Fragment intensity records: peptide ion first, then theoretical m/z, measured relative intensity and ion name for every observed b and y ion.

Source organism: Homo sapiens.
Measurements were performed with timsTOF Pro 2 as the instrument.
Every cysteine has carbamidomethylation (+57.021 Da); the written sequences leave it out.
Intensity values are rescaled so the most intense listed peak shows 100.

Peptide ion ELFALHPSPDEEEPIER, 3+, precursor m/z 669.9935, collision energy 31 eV
243.134  21 [b2]
257.653  30 [y4^2+]
304.162  34 [y2]
390.202  27 [b3]
417.246  30 [y3]
451.217  31 [y7^2+]
461.239  11 [b4]
514.298  100 [y4]
557.257  24 [y9^2+]
574.324  27 [b5]
618.798  33 [b11^2+]
643.341  39 [y5]
649.299  12 [y11^2+]
683.320  15 [b12^2+]
711.382  20 [b6]
717.828  27 [y12^2+]
772.384  21 [y6]
774.370  18 [y13^2+]
809.889  47 [y14^2+]
883.423  49 [y15^2+]
901.426  14 [y7]
939.965  29 [y16^2+]
1016.453  5 [y8]
1113.506  12 [y9]
1297.591  6 [y11]

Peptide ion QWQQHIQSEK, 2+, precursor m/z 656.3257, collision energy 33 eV
315.145  100 [b2]
363.187  57 [y3]
443.204  14 [b3]
491.246  58 [y4]
571.262  30 [b4]
604.330  78 [y5]
708.321  14 [b5]
741.389  16 [y6]
821.405  75 [b6]
869.448  67 [y7]
949.464  41 [b7]
997.506  68 [y8]
1036.496  55 [b8]

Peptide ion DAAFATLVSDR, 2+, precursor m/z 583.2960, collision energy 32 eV
258.108  22 [b3]
377.178  13 [y3]
405.177  24 [b4]
476.214  14 [b5]
476.246  16 [y4]
589.330  37 [y5]
690.378  38 [y6]
761.415  100 [y7]
908.484  19 [y8]
979.521  5 [y9]

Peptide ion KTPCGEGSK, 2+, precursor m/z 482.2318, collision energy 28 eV
230.150  15 [b2]
291.166  35 [y3]
477.230  16 [y5]
487.233  24 [b4]
637.261  32 [y6]
734.314  100 [y7]
817.351  6 [b8]
835.361  61 [y8]